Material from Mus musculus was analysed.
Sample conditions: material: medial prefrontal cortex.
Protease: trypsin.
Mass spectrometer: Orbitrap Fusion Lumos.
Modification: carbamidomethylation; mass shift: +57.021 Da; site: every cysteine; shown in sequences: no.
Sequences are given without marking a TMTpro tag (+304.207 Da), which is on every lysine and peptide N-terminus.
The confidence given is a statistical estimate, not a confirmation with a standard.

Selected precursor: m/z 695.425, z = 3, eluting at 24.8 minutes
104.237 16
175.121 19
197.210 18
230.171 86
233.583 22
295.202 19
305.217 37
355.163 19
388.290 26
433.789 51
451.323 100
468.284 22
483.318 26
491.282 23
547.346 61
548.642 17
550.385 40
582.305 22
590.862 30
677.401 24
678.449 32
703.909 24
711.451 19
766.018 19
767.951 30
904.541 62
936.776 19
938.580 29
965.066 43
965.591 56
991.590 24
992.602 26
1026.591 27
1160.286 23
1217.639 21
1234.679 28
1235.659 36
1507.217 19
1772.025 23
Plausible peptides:
1) KEVQSPEQVK (99%)
Mods: only the fixed ones
Molecular formula: C74[13C]21H161N17[15N]6O27
Calculated mass: 2083.2459 Da
Matched intensity: 45%
Protein match: Bcl-2-associated transcription factor 1 (Bclaf1, Q8K019)
Taxon: Mus musculus
Precursor neutral mass: 2083.253 Da
Peak labels:
m/z 451.323: y1
m/z 550.385: y2
m/z 678.449: y3
m/z 904.541: y5
m/z 991.590: y6
m/z 433.789: b2(2+)
m/z 483.318: b3(2+)
m/z 547.346: b4(2+)
m/z 590.862: b5(2+)
m/z 703.909: b7(2+)
m/z 767.951: b8(2+)
m/z 355.163: internal PEQ
m/z 305.217: cleaved tag
m/z 992.602: y6 isotope